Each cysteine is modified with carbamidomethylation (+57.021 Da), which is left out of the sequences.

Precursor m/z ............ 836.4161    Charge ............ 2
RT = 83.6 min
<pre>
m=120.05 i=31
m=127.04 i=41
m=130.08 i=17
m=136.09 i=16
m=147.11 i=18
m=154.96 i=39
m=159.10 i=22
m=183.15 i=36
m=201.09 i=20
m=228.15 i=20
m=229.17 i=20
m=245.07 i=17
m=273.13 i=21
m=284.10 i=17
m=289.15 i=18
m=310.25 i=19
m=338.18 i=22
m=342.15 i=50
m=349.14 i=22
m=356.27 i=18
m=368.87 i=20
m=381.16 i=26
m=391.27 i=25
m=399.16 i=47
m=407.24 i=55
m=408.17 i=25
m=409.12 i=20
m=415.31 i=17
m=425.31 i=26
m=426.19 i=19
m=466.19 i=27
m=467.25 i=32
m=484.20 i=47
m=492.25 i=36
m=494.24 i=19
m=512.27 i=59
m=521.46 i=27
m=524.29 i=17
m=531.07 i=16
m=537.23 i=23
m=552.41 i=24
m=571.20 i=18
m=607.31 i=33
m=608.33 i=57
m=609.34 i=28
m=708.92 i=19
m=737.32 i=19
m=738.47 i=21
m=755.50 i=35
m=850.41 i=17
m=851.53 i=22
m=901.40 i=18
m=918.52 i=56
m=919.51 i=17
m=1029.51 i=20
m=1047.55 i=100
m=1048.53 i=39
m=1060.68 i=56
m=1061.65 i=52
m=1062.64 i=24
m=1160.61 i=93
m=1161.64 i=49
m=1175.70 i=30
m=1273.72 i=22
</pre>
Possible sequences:
- GPEDLIEYFSNFLK (99%)
PTMs: none | Elemental formula: C79H114N16O24 | Calculated mass: 1670.8192 Da | Backbone bonds with an ion: 11 of 13 | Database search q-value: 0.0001 | From protein: JmjC domain-containing protein (A0A913Y2M2) | Measured neutral mass: 1670.818 Da
Peaks accounted for: 147.11 is y1; 407.24 is y3; 521.46 is y4; 608.33 is y5; 755.50 is y6; 918.52 is y7; 1047.55 is y8; 524.29 is y8^2; 1160.61 is y9; 1273.72 is y10; 154.96 is b2; 284.10 is b3; 399.16 is b4; 512.27 is b5; 130.08 is y1-NH3; 738.47 is y6-NH3; 1029.51 is y8-H2O; 381.16 is b4-H2O; 494.24 is b5-H2O; 607.31 is b6-H2O; 127.04 is a2; 737.32 is y6-H2O or b7-NH3; 120.05 is immonium F; 136.09 is immonium Y; 609.34 is y5+i; 919.51 is y7+i; 1048.53 is y8+i; 1161.64 is y9+i

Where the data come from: This sample is of Exaiptasia diaphana origin. Digestion protease: trypsin. Instrument: Orbitrap Fusion Lumos, HCD. Fragment tolerance: 0.5 m/z.